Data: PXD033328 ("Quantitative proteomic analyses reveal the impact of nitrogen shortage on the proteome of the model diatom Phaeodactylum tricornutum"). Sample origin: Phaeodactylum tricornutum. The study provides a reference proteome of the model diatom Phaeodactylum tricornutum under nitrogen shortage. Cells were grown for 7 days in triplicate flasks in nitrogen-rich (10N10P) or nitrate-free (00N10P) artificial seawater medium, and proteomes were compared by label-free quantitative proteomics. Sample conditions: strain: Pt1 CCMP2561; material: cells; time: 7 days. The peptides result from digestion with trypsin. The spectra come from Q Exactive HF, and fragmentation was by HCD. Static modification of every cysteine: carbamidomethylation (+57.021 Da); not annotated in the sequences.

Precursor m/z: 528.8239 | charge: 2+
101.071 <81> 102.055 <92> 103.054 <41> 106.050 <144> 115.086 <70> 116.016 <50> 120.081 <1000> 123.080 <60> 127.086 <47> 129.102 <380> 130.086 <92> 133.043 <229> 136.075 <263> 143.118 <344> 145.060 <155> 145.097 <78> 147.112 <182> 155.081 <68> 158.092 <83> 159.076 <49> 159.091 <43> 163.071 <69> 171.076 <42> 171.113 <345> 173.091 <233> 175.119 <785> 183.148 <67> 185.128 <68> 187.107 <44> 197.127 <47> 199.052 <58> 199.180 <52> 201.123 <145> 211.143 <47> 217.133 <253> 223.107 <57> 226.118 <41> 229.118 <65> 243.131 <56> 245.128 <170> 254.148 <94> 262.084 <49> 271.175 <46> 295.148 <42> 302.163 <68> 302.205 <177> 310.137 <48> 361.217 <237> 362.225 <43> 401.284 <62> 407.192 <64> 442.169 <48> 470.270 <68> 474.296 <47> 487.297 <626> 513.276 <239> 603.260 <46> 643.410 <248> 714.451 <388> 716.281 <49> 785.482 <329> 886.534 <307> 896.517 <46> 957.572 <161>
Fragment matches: 175.119 (y1), 401.284 (y3), 643.410 (y5), 714.451 (y6), 785.482 (y7), 886.534 (y8), 957.572 (y9), 171.113 (b2), 158.092 (y1-NH3), 271.175 (y2-NH3), 254.148 (b3-H2O), 143.118 (a2), 102.055 (imm. E)
Call: VATAALEILR (confidence 0.99)
Monoisotopic mass: 1055.6339 Da; From protein: Ornithine aminotransferase (PTTT1_LOCUS13714, A0A8J9SIF5); Location: 112-121; Taxon: Phaeodactylum tricornutum; Precursor neutral mass: 1055.633 Da; Order taken from the database: L6-E7